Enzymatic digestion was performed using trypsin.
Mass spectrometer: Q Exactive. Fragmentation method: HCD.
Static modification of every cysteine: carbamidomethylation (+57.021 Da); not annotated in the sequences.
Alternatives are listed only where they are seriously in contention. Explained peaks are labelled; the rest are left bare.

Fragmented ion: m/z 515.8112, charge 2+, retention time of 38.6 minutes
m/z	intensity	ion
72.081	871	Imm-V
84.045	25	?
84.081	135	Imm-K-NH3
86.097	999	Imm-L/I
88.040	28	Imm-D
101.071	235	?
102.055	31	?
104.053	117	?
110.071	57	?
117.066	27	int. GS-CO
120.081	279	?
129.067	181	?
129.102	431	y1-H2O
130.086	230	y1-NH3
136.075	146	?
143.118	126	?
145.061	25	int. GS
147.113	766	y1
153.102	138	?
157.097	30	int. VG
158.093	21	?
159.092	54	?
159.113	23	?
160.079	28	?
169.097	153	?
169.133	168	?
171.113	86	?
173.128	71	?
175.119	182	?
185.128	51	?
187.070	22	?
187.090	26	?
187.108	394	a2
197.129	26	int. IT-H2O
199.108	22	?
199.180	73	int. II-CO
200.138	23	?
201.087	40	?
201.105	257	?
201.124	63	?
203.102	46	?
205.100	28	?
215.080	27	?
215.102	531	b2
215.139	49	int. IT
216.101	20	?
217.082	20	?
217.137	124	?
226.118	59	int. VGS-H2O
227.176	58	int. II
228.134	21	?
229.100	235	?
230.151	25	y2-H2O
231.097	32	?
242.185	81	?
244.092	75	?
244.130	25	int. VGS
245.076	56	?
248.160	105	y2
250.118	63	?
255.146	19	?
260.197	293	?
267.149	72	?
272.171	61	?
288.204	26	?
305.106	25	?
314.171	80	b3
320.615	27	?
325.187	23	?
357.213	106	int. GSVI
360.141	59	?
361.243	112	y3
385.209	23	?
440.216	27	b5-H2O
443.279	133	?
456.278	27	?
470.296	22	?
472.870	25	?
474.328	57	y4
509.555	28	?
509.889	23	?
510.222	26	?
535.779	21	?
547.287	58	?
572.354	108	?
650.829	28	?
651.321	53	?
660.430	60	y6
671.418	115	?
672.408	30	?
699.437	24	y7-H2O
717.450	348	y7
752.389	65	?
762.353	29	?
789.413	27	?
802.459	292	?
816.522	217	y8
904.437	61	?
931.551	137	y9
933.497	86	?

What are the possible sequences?
VDVGSVIITK (confidence 0.99)
Further peaks fit a co-eluting peptide: GADELDWVK, 2+, precursor 516.75. Ions: 129.067 b2, 244.092 b3, 547.287 y4, 789.413 y6, 904.437 y7